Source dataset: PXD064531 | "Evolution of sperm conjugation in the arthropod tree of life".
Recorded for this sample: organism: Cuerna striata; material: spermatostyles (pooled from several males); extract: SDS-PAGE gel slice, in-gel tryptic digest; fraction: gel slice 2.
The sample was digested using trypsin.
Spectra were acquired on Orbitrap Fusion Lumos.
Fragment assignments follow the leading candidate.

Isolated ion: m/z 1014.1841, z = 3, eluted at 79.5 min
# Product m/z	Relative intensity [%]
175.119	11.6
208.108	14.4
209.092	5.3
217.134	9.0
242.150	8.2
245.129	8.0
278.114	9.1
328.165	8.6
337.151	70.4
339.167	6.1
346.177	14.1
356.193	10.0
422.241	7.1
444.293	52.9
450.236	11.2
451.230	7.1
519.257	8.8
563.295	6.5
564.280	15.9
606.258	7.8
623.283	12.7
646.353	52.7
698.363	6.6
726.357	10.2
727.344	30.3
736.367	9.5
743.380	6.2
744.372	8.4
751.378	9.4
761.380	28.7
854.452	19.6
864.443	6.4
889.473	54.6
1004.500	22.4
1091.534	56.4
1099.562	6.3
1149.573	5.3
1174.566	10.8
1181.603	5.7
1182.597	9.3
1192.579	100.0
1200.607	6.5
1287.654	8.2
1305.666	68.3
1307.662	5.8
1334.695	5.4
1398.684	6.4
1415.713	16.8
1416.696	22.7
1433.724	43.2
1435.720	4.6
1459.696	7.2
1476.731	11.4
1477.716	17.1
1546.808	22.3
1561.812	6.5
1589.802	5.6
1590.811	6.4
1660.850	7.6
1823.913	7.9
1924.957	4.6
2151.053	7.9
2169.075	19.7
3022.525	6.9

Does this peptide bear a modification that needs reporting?
Negative.

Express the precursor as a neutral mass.
3039.530 Da, where the mass equals 3 times (m/z − 1.00728).

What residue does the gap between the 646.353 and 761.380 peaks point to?
Delta = 115.027; match: aspartate (D) (residue mass 115.027).

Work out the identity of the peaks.
175.119 [y1+ +R]; 444.293 [y4+ +AVV]; 646.353 [y6+ +SD]; 761.380 [y7+ +D]; 889.473 [y8+ +K]; 1004.500 [y9+ +D]; 1091.534 [y10+ +S]; 1192.579 [y11+ +T]; 1305.666 [y12+ +L]; 1433.724 [y13+ +Q]; 1546.808 [y14+ +I]; 1660.850 [y15+ +N]; 1823.913 [y16+ +Y]; 1924.957 [y17+ +T]; 2169.075 [y19+ +PF]; 1287.654 [y22++ +NYK]; 744.372 [b6+]; 1174.566 [y11-H2O+]; 1415.713 [y13-H2O+]; 1416.696 [y13-NH3+]; 208.108 [b2-H2O+]; 209.092 [b2-NH3+]; 337.151 [b3-NH3+]; 450.236 [b4-NH3+]; 563.295 [b5-H2O+]; 564.280 [b5-NH3+]; 726.357 [b6-H2O+]; 727.344 [b6-NH3+]; 854.452 [b7-H2O+]; 1099.562 [b9-NH3+]; 1200.607 [b10-NH3+]; 1476.731 [b12-H2O+]; 1477.716 [b12-NH3+]; 1589.802 [b13-H2O+]; 217.134 [internal PF-CO]; 242.150 [internal QL]; 245.129 [internal PF]; 278.114 [internal NY]; 328.165 [internal PFT-H2O]; 346.177 [internal PFT]; 356.193 [internal QLN]; 519.257 [internal QLNY]; 623.283 [internal PFTYN]; 736.367 [internal PFTYNI]; 1590.811 [b13-H2O+ M+1]

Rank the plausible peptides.
#1 QPQLNYKPFTYNIQLTSDKDSDAVVR | 99%

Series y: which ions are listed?
y1, y4, y6, y7, y8, y9, y10, y11, y12, y13, y14, y15, y16, y17, y19 and y22.